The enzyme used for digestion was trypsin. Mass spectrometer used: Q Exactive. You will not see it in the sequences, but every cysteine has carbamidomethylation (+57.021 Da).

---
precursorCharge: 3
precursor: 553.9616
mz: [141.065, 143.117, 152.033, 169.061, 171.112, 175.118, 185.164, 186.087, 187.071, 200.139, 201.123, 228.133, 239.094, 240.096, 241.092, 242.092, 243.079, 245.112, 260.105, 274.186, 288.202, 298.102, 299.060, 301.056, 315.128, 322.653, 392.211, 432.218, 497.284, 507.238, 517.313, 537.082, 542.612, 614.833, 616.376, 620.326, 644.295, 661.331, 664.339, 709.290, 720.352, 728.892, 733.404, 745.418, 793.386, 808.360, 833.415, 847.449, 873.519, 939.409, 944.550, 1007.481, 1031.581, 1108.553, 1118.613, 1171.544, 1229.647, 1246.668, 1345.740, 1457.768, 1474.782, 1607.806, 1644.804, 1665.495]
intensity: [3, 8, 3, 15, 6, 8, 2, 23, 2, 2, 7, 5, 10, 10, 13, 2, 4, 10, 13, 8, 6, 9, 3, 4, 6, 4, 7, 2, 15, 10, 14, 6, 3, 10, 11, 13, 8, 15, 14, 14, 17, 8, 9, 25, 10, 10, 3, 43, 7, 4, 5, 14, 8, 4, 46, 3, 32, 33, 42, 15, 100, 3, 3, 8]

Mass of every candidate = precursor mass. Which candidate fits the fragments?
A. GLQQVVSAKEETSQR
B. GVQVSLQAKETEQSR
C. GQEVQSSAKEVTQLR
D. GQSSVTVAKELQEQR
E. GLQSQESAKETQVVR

Candidate C, GQEVQSSAKEVTQLR.

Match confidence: firm, 99%
Fragment ions: 169.06 [b2-NH3], 175.12 [y1], 186.09 [b2], 200.14 [int. AK], 201.12 [int. VT], 228.13 [int. VQ], 288.20 [y2], 298.10 [b3-NH3], 315.13 [b3], 517.31 [y4], 614.83 [y11-H2O++], 616.38 [y5], 728.89 [y13-H2O++], 745.42 [y6], 873.52 [y7], 944.55 [y8], 1031.58 [y9], 1118.61 [y10], 1229.65 [y11-NH3], 1246.67 [y11], 1345.74 [y12], 1474.78 [y13]